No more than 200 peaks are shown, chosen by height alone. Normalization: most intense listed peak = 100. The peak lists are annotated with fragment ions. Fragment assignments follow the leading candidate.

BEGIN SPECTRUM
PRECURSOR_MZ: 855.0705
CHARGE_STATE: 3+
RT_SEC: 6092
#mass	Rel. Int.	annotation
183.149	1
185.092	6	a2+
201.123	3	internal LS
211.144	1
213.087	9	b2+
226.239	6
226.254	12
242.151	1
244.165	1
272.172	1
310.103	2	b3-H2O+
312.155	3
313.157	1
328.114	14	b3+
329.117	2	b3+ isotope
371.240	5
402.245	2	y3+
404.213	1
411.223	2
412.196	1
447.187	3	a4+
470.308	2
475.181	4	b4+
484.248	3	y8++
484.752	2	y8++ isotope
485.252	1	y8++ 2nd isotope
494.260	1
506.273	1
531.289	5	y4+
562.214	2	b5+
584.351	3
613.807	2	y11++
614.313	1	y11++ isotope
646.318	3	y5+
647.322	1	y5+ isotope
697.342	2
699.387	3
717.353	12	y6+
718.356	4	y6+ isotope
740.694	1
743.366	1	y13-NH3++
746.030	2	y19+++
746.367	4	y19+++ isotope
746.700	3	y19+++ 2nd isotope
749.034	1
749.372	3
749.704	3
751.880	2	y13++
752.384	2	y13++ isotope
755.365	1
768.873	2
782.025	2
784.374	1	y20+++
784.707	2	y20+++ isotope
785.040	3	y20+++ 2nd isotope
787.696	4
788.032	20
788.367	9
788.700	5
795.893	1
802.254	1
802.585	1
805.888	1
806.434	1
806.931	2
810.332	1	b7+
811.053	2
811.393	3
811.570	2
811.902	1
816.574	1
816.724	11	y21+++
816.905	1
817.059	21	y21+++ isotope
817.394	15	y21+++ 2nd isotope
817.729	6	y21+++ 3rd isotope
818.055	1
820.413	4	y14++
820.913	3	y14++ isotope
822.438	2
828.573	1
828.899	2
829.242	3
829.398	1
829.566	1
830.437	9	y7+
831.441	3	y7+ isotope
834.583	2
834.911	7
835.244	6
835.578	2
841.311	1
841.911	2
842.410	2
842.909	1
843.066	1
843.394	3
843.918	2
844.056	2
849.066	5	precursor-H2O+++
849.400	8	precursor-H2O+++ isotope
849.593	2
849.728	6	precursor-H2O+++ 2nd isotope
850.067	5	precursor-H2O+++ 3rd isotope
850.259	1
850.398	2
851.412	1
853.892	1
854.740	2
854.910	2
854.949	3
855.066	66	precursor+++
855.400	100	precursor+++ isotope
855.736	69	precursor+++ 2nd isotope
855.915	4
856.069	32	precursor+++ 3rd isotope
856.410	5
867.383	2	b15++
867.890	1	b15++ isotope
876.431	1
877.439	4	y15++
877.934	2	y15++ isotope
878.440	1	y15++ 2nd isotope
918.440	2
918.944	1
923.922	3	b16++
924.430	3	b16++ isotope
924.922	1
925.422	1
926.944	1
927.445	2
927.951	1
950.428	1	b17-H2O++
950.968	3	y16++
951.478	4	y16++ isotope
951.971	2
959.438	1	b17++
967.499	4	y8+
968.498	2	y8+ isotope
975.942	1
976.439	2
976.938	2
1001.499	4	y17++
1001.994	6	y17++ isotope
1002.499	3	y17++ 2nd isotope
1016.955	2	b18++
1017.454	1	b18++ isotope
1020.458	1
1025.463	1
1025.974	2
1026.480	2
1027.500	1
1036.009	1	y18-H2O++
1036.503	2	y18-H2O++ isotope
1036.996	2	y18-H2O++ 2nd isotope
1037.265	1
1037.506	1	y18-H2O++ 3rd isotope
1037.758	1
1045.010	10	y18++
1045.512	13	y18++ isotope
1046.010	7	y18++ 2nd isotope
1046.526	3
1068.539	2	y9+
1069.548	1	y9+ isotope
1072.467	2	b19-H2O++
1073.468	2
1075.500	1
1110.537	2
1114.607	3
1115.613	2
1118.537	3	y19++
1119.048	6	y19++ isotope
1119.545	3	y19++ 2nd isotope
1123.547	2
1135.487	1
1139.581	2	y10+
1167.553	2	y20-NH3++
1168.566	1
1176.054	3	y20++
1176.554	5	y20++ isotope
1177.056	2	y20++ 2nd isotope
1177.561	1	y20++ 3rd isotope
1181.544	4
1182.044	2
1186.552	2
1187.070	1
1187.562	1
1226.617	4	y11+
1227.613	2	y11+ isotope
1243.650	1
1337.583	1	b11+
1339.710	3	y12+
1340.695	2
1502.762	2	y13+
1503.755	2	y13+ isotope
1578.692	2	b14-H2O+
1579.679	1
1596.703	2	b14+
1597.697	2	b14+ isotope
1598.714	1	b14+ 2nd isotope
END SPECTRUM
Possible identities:
  DPDFSTFNHYLSATHLADEINR (confidence 0.99)
Calculated mass: 2562.1775 Da
Precursor mass error: +4.7 ppm
Intensity explained: 71%
Bond coverage: 19 of 21
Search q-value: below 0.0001
Order taken from the database: I20-R22

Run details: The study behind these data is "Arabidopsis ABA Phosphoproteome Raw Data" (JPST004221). The sample material stems from Arabidopsis thaliana. Peptides were produced with trypsin as the protease. How were the spectra acquired? On Q Exactive, using HCD.